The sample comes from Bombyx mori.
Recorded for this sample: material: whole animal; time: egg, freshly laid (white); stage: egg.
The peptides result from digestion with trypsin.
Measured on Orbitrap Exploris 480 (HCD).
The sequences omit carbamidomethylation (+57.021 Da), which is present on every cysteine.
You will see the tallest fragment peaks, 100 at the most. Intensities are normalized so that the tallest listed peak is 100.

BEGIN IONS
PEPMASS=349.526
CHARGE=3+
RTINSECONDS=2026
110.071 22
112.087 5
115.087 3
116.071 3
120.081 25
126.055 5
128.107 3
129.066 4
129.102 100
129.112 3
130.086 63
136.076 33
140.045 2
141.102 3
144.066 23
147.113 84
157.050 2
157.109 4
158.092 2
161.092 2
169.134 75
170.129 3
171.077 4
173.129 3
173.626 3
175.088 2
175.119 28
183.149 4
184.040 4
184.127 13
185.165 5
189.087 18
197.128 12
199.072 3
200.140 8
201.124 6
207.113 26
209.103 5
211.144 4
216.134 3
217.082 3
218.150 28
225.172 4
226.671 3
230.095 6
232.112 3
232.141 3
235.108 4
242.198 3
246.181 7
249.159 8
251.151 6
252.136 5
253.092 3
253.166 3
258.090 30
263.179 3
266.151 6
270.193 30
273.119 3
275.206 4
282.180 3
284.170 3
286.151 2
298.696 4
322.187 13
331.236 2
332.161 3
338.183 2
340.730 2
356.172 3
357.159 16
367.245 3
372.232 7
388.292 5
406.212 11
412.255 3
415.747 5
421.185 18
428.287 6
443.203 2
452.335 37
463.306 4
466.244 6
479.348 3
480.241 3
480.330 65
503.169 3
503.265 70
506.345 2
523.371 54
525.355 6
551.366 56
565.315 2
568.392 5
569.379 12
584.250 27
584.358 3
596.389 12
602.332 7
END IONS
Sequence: DTSFAHLKK
Posterior probability: 0.99
Chemical formula: C47H75N13O14
Theoretical neutral mass: 1045.5556 Da
Share of listed intensity explained: 30%
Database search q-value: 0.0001
Source protein: Cathepsin B (Q9BLI9)
Location: 49-57
Residues the ladder does not order: D1-T2
Peak labels: 129.102 y1-H2O+, 147.113 y1+, 130.086 y1-NH3+, 120.081 imm F, 110.071 imm H, 189.087 a2+, 322.187 internal-AHL, 596.389 y5+, 372.232 y6++, 525.355 y4+, 388.292 y3+, 415.747 y7++, 298.696 y5++, 275.206 y2+, 199.072 b2-H2O+, 217.082 b2+, 356.172 internal-FAH, 263.179 y4++, 443.203 internal-SFAH